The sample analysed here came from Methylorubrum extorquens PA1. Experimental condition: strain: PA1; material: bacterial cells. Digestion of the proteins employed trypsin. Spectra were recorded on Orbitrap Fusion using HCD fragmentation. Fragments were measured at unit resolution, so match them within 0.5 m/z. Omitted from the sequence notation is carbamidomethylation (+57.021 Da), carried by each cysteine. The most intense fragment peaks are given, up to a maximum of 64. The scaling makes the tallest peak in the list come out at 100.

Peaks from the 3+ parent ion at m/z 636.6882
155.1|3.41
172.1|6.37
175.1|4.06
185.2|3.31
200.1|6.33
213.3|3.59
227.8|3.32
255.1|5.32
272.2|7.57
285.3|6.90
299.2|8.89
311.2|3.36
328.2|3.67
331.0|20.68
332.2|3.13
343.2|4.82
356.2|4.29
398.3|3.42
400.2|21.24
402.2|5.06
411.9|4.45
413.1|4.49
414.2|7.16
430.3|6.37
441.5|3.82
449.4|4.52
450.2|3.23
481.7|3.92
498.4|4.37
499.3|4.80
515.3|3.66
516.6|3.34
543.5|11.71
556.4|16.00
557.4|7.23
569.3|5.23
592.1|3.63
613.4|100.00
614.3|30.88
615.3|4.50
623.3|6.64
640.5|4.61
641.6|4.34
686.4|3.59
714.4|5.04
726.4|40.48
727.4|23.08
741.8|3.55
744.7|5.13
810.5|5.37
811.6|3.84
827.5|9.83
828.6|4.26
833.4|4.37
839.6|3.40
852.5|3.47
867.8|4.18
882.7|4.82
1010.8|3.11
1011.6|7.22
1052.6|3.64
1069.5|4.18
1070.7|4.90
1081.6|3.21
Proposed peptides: {"MAQVLGNLAGNLIGGVGAPR": "secure"}
Chemical formula: C82H142N26O24S
Calculated monoisotopic mass: 1907.0411 Da
Precursor mass error: +0.9 ppm
Intensity explained: 62%
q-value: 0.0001
Annotated peaks:
155.1|3.41 = ?
172.1|6.37 = ?
175.1|4.06 = ?
185.2|3.31 = ?
200.1|6.33 = ?
213.3|3.59 = ?
227.8|3.32 = ?
255.1|5.32 = ?
272.2|7.57 = y2
285.3|6.90 = ?
299.2|8.89 = ?
311.2|3.36 = ?
328.2|3.67 = ?
331.0|20.68 = b3
332.2|3.13 = ?
343.2|4.82 = y3
356.2|4.29 = ?
398.3|3.42 = ?
400.2|21.24 = y4
402.2|5.06 = ?
411.9|4.45 = ?
413.1|4.49 = ?
414.2|7.16 = ?
430.3|6.37 = b4
441.5|3.82 = ?
449.4|4.52 = ?
450.2|3.23 = ?
481.7|3.92 = ?
498.4|4.37 = ?
499.3|4.80 = y5
515.3|3.66 = ?
516.6|3.34 = ?
543.5|11.71 = b5
556.4|16.00 = y6
557.4|7.23 = y6 isotope
569.3|5.23 = ?
592.1|3.63 = ?
613.4|100.00 = y7
614.3|30.88 = y7 isotope
615.3|4.50 = ?
623.3|6.64 = ?
640.5|4.61 = ?
641.6|4.34 = ?
686.4|3.59 = ?
714.4|5.04 = b7
726.4|40.48 = y8
727.4|23.08 = y8 isotope
741.8|3.55 = ?
744.7|5.13 = ?
810.5|5.37 = ?
811.6|3.84 = ?
827.5|9.83 = b8
828.6|4.26 = b8 isotope
833.4|4.37 = ?
839.6|3.40 = y9
852.5|3.47 = ?
867.8|4.18 = ?
882.7|4.82 = ?
1010.8|3.11 = ?
1011.6|7.22 = ?
1052.6|3.64 = b11-NH3
1069.5|4.18 = b11
1070.7|4.90 = ?
1081.6|3.21 = y12